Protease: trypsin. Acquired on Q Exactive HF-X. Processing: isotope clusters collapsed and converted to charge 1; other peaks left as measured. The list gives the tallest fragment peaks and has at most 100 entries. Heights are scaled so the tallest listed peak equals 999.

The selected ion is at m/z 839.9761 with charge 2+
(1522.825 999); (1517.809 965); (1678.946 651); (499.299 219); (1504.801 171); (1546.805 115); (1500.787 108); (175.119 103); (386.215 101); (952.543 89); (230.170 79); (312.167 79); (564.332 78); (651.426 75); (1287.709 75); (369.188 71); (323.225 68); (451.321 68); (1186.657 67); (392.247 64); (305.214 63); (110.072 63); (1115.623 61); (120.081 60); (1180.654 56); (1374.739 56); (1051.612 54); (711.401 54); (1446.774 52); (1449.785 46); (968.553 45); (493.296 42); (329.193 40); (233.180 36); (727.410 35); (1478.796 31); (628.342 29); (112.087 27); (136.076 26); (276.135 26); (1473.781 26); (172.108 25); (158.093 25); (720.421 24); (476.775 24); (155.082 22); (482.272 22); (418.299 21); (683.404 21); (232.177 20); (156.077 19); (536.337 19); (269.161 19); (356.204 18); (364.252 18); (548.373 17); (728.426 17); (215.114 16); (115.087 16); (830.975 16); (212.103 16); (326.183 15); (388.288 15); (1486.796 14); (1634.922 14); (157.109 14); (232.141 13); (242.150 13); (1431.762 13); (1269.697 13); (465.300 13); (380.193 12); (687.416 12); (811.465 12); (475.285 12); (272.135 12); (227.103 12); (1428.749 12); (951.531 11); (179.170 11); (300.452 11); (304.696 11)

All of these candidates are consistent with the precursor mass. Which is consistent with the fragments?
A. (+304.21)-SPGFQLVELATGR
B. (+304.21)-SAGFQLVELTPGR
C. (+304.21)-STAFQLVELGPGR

Answer: C
Matched b and y ions: 4 for A, 6 for B and 18 for C.

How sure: 99%
Explained peaks: imm R-NH3 at 112.09, imm F at 120.08, y1-H2O at 157.11, y1-NH3 at 158.09, y1 at 175.12, internal-GPG at 212.10, y2-NH3 at 215.11, y2 at 232.14, cleaved tag at 305.21, y3-NH3 at 312.17, y3 at 329.19, a1 at 364.25, y4-NH3 at 369.19, y4 at 386.22, b1 at 392.25, a2 at 465.30, b2-H2O at 475.29, y5-NH3 at 482.27, b2 at 493.30, y5 at 499.30, a3 at 536.34, b3 at 564.33, y6 at 628.34, a4 at 683.40, b4 at 711.40, y7 at 727.41, p-H2O++ at 830.98, y9-NH3 at 951.53, b6 at 952.54, y9 at 968.55, b7 at 1051.61, y10 at 1115.62, b8 at 1180.65, y11 at 1186.66, y12-H2O at 1269.70, y12 at 1287.71, p at 1678.95